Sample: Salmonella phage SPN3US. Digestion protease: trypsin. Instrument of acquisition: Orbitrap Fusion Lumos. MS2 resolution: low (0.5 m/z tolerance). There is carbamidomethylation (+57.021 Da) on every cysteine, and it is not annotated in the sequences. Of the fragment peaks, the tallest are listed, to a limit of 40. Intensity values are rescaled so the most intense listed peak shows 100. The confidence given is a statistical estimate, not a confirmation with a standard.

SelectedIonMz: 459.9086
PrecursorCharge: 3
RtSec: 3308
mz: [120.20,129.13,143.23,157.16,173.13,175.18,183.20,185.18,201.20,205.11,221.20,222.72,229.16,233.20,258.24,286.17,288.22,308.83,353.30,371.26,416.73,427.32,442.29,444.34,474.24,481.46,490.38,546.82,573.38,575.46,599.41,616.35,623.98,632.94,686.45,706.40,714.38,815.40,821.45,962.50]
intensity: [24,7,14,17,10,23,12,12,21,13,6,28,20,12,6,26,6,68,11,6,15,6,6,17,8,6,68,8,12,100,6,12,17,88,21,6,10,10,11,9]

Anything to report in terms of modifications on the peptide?
Negative.

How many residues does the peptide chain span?
The peptide is 12 residues long.

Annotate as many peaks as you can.
175.18 -> y1 +R; 444.34 -> y3 +LR; 222.72 -> y3++; 616.35 -> y5 +GD; 308.83 -> y5++; 416.73 -> y7++ +TD; 490.38 -> y8++ +F; 546.82 -> y9++ +I; 575.46 -> y10++ +G; 632.94 -> y11++ +D; 229.16 -> b2 +ID; 286.17 -> b3 +G; 157.16 -> y1-H2O; 427.32 -> y3-NH3; 599.41 -> y5-NH3; 714.38 -> y6-NH3; 815.40 -> y7-NH3; 962.50 -> y8-NH3; 481.46 -> y8-H2O++; 623.98 -> y11-H2O++; 201.20 -> a2; 258.24 -> a3; 371.26 -> a4; 120.20 -> F immonium

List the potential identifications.
IDGIFTDGDLRR
Estimated probability: 99%